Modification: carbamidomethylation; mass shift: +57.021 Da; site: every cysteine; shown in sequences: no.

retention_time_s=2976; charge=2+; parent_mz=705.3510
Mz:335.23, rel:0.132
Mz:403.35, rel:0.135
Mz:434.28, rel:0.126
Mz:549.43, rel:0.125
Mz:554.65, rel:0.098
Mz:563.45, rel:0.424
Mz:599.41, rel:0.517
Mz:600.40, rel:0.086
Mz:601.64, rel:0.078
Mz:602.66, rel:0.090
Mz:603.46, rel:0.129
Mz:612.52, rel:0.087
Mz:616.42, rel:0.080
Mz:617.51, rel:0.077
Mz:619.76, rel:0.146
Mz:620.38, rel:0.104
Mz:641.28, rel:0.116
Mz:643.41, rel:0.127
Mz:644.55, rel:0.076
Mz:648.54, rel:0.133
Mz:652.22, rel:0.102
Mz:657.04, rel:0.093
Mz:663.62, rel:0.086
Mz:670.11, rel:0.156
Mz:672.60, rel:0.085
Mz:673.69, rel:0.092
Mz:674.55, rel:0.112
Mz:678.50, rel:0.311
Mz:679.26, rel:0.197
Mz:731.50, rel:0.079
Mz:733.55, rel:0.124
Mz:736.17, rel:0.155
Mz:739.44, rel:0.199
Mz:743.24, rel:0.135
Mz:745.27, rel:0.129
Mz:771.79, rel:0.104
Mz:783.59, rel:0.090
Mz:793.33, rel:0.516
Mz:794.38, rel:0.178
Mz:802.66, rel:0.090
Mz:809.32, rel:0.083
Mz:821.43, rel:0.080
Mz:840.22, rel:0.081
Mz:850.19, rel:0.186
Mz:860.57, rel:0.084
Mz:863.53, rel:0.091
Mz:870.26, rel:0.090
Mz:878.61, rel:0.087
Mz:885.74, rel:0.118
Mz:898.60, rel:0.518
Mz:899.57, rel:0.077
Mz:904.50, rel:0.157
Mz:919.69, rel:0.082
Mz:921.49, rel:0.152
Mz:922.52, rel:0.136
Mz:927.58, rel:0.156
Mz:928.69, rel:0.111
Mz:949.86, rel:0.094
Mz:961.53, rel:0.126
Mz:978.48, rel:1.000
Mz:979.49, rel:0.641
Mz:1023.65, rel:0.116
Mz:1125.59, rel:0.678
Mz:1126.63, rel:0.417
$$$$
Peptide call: IGIFGQDEDVTSK selected as M+1
Assignment confidence: fairly high
Modified residues: none
Elemental formula: C61H97N15O23
Calculated mass: 1407.6882 Da
Intensity explained: 52%
Backbone bonds with an ion: 9 of 12
Order taken from the database: G2-I3, T11-K13
Labelled peaks: y3+ = 335.23 | y4+ = 434.28 | y5+ = 549.43 | y6+ = 678.50 | y7+ = 793.33 | y8+ = 921.49 | y9+ = 978.48 | y10+ = 1125.59 | y10++ = 563.45 | y12++ = 648.54 | b6+ = 616.42 | b7+ = 731.50 | b8+ = 860.57 | b6-NH3+ = 599.41 | a4+ = 403.35 | b6-NH3+ isotope = 600.40 | y7+ isotope = 794.38 | y9+ isotope = 979.49 | y10+ isotope = 1126.63

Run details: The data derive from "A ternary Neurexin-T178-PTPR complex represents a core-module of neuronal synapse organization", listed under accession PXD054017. The study's record names Mus musculus and Rattus norvegicus. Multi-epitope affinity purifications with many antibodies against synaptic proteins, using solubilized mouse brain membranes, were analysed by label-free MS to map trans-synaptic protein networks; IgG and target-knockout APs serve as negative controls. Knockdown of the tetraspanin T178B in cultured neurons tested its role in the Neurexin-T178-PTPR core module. Conditions of this sample: material: brain membrane fraction; treatment: affinity purification with anti-GBRG2; method: Orbitrap Elite, CID top10. Protein digestion was performed with trypsin. Fragment tolerance: 0.5 m/z.